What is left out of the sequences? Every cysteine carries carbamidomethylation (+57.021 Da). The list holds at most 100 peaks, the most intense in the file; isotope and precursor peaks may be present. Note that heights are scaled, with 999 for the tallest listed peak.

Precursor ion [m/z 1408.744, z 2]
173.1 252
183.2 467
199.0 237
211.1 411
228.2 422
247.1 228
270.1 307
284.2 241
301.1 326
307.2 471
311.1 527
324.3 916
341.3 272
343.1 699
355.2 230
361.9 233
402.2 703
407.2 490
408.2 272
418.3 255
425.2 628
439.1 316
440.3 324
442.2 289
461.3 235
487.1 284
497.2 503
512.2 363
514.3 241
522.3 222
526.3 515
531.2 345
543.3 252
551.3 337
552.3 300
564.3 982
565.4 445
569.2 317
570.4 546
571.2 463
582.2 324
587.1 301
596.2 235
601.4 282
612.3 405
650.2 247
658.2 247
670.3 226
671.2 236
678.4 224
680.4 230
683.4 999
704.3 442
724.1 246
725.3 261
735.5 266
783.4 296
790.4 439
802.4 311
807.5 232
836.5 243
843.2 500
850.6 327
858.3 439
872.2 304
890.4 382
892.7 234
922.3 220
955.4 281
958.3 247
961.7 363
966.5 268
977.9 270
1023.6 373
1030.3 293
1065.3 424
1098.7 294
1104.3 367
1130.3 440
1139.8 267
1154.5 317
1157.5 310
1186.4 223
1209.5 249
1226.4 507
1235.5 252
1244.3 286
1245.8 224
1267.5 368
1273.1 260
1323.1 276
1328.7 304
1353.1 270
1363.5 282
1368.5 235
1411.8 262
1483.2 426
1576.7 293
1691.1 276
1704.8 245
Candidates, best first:
1. FYPILTEEVPSEAQVMEILQGVPVK (confidence 60%)
2. PGCIASFSVEVGGEERLVVVAEVERK (confidence 10%)
Another sequence also explains some of the peaks.
Measured neutral mass: 2815.473 Da
Interpreted peaks for the leading candidate:
- y2-H2O, 228.2
- b2, 311.1
- y3, 343.1
- y4, 442.2
- y12 2+, 671.2
- b6, 735.5
- a7 or y8-NH3, 836.5
- y13, 1411.8

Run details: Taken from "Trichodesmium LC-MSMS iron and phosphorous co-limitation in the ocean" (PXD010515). The sample was obtained from Trichodesmium erythraeum IMS101. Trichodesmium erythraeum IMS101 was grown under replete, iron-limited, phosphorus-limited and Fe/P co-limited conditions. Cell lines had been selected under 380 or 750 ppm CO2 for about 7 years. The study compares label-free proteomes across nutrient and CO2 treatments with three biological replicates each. Proteins were proteolysed with trypsin. Data were collected on Orbitrap Fusion. Fragment masses are of low resolution, good to about 0.5 m/z.